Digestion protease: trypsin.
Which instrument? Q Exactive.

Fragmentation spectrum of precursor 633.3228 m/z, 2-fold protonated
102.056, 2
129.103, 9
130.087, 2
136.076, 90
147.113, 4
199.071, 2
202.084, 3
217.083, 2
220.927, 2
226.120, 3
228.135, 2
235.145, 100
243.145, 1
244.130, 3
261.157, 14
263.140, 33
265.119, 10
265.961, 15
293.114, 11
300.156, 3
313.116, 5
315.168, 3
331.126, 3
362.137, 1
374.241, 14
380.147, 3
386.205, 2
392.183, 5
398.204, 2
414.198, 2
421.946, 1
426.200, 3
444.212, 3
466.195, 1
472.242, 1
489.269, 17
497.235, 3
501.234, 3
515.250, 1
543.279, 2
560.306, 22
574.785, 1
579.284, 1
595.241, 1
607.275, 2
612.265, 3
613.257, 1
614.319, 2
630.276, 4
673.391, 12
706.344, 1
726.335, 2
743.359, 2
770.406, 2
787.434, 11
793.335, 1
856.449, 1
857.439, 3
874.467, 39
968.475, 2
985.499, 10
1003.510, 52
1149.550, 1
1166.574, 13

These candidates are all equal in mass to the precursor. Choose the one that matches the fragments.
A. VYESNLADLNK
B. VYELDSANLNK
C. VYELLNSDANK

Answer: A (VYESNLADLNK).

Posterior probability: 0.99
Annotation: 102.06 Imm-E, 129.10 y1-H2O, 130.09 y1-NH3, 136.08 Imm-Y, 147.11 y1, 199.07 internal-ES-H2O, 202.08 internal-SN, 217.08 internal-ES, 228.14 internal-NL, 235.15 a2, 243.15 y2-H2O, 244.13 y2-NH3, 261.16 y2, 263.14 b2, 265.12 internal-YE-CO, 293.11 internal-YE, 300.16 internal-LAD, 313.12 internal-ESN-H2O, 315.17 internal-SNL, 331.13 internal-ESN, 362.14 internal-YES-H2O, 374.24 y3, 380.15 internal-YES, 386.21 internal-SNLA, 392.18 b3, 414.20 internal-NLAD, 444.21 internal-ESNL, 472.24 y4-NH3, 489.27 y4, 543.28 y5-NH3, 560.31 y5, 574.79 y10-H2O++, 673.39 y6, 706.34 b6, 770.41 y7-NH3, 787.43 y7, 856.45 y8-H2O, 857.44 y8-NH3, 874.47 y8, 985.50 y9-H2O, 1003.51 y9, 1149.55 y10-NH3, 1166.57 y10